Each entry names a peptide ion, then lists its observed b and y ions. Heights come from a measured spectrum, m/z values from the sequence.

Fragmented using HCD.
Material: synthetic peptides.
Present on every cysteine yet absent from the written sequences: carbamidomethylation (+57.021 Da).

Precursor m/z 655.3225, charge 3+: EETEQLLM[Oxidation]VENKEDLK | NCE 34
260.197 1.000 [y2]
147.113 0.540 [y1]
875.447 0.350 [y7]
974.515 0.350 [y8]
617.821 0.310 [y10^2]
561.279 0.280 [y9^2]
746.404 0.260 [y6]
674.363 0.250 [y11^2]
259.092 0.230 [b2]
1121.551 0.190 [y9]
375.224 0.160 [y3]
504.266 0.150 [y4]
1234.635 0.110 [y10]
738.392 0.100 [y12^2]
632.361 0.090 [y5]
487.761 0.080 [y8^2]
802.914 0.080 [y13^2]
853.438 0.070 [y14^2]
1347.719 0.040 [y11]
373.706 0.030 [y6^2]
843.409 0.020 [b7]

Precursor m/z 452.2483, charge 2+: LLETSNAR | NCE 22
677.321 1.000 [y6]
227.175 0.530 [b2]
548.279 0.290 [y5]
790.405 0.100 [y7]
447.231 0.090 [y4]
356.218 0.070 [b3]
395.706 0.070 [y7^2]
339.164 0.020 [y6^2]
360.199 0.020 [y3]
457.266 0.020 [b4]
246.156 0.010 [y2]

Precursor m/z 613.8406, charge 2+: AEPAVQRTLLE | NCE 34
1026.594 1.000 [y9]
858.504 0.830 [y7]
929.541 0.740 [y8]
513.801 0.570 [y9^2]
759.436 0.510 [y6]
201.087 0.250 [b2]
261.145 0.230 [y2]
148.060 0.180 [y1]
631.377 0.160 [y5]
966.537 0.080 [b9]
369.177 0.040 [b4]
298.140 0.030 [b3]
752.405 0.030 [b7]
853.453 0.030 [b8]

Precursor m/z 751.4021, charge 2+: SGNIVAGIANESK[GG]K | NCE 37
259.104 1.000 [b3]
1031.548 0.600 [y9]
960.511 0.430 [y8]
790.405 0.370 [y6]
476.283 0.360 [y3]
372.188 0.300 [b4]
389.251 0.280 [y2]
1130.616 0.260 [y10]
719.368 0.230 [y5]
605.325 0.140 [y4]
145.061 0.130 [b2]
903.489 0.110 [y7]
471.256 0.050 [b5]
147.113 0.040 [y1]
542.293 0.030 [b6]
599.315 0.020 [b7]

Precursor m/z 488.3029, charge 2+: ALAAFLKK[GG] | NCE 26
791.477 1.000 [y6]
185.128 0.490 [b2]
720.440 0.420 [y5]
649.403 0.380 [y4]
256.166 0.260 [b3]
502.335 0.190 [y3]
389.251 0.120 [y2]
327.203 0.080 [b4]
396.242 0.060 [y6^2]
261.156 0.050 [y1]
452.784 0.050 [y7^2]
325.205 0.040 [y4^2]
360.724 0.030 [y5^2]
474.271 0.030 [b5]

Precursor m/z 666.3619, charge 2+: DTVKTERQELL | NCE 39
888.479 1.000 [y7]
1016.573 0.690 [y8]
217.082 0.430 [b2]
787.431 0.210 [y6]
658.388 0.170 [y5]
1115.642 0.130 [y9]
544.273 0.120 [b9^2]
508.790 0.110 [y8^2]
132.102 0.080 [y1]
1087.538 0.080 [b9]
245.186 0.070 [y2]
545.293 0.050 [b5]
674.336 0.040 [b6]
415.722 0.030 [b7^2]
479.751 0.030 [b8^2]
830.437 0.030 [b7]
958.495 0.030 [b8]
600.815 0.020 [b10^2]
608.848 0.020 [y10^2]
444.245 0.010 [b4]
558.325 0.010 [y9^2]

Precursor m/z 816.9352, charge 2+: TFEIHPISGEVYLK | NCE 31
1005.562 1.000 [y9]
378.166 0.450 [b3]
628.309 0.300 [b5]
249.123 0.280 [b2]
1111.542 0.230 [b10]
1210.610 0.230 [b11]
1142.620 0.210 [y10]
147.113 0.190 [y1]
571.814 0.180 [y10^2]
260.197 0.160 [y2]
1373.674 0.160 [b12]
795.425 0.150 [y7]
423.260 0.120 [y3]
908.509 0.080 [y8]
491.250 0.070 [b4]
522.329 0.070 [y4]
556.275 0.060 [b10^2]
503.284 0.050 [y9^2]
708.393 0.040 [y6]
1255.704 0.040 [y11]
1486.758 0.040 [b13]
692.877 0.030 [y12^2]
766.411 0.030 [y13^2]
838.446 0.030 [b7]
925.478 0.030 [b8]
1384.747 0.030 [y12]
725.362 0.020 [b6]
982.499 0.020 [b9]

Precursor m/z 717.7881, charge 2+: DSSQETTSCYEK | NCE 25
888.377 1.000 [y7]
1017.419 0.880 [y8]
787.329 0.500 [y6]
686.281 0.410 [y5]
599.249 0.320 [y4]
616.759 0.320 [y10^2]
547.199 0.270 [b5]
203.066 0.210 [b2]
573.243 0.170 [y9^2]
439.219 0.140 [y3]
1145.478 0.140 [y9]
418.157 0.130 [b4]
147.113 0.120 [y1]
1232.510 0.110 [y10]
276.155 0.100 [y2]
648.247 0.090 [b6]
290.098 0.040 [b3]
660.275 0.030 [y11^2]
749.295 0.030 [b7]
1288.463 0.020 [b11]
444.692 0.010 [y7^2]
836.327 0.010 [b8]

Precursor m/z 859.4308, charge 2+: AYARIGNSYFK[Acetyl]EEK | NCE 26
1143.558 1.000 [b10]
1442.706 0.720 [b12]
276.155 0.630 [y2]
996.490 0.580 [b9]
722.372 0.530 [y5]
1313.664 0.490 [b11]
1256.616 0.260 [y10]
1571.749 0.260 [b13]
405.198 0.250 [y3]
575.304 0.220 [y4]
657.336 0.200 [b11^2]
147.113 0.190 [y1]
972.467 0.160 [y7]
235.108 0.120 [b2]

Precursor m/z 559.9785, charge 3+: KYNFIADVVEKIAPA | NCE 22
187.108 1.000 [y2]
746.414 0.960 [b13^2]
628.366 0.550 [y6]
727.435 0.460 [y7]
852.425 0.410 [b7]
364.221 0.290 [y7^2]
951.493 0.280 [b8]
426.716 0.150 [b7^2]
476.250 0.150 [b8^2]
666.361 0.140 [b5]
553.277 0.130 [b4]
710.895 0.130 [b12^2]
737.398 0.120 [b6]
258.145 0.110 [y3]
499.324 0.110 [y5]
333.684 0.080 [b5^2]
413.755 0.070 [y8^2]
826.503 0.060 [y8]
369.203 0.050 [b6^2]
525.785 0.050 [b9^2]
654.353 0.040 [b11^2]
941.530 0.040 [y9]
1012.567 0.030 [y10]
1050.562 0.030 [b9]
371.229 0.020 [y4]
406.208 0.020 [b3]
471.269 0.020 [y9^2]
1179.604 0.020 [b10]
314.687 0.010 [y6^2]
506.787 0.010 [y10^2]